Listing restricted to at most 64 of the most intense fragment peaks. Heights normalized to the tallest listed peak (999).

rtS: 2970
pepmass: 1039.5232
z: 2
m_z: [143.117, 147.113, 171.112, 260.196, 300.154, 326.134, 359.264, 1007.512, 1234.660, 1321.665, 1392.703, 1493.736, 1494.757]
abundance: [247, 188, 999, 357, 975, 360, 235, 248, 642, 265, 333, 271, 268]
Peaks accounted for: 147.113 [y1 +K], 260.196 [y2 +L], 359.264 [y3 +V], 1007.512 [y9], 1321.665 [y12 +SNL], 1392.703 [y13 +A], 171.112 [b2 +AV], 300.154 [b3 +E], 143.117 [a2]
What it could be:
1) AVEVDATASNLNSNDAFVLK | 99%
Theoretical neutral mass: 2077.0328 Da; Matched intensity: 71%; Backbone bonds with an ion: 8 of 19; Measured neutral mass: 2077.032 Da; Stretches of unproven order: A1-V2, V4-T7, S9-L11, N12-F17

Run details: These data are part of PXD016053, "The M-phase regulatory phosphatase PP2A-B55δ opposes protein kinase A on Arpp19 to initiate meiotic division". The sample was sourced from Xenopus laevis. The peptides come from proteins digested with trypsin. Tandem mass spectra were obtained on Q Exactive Plus.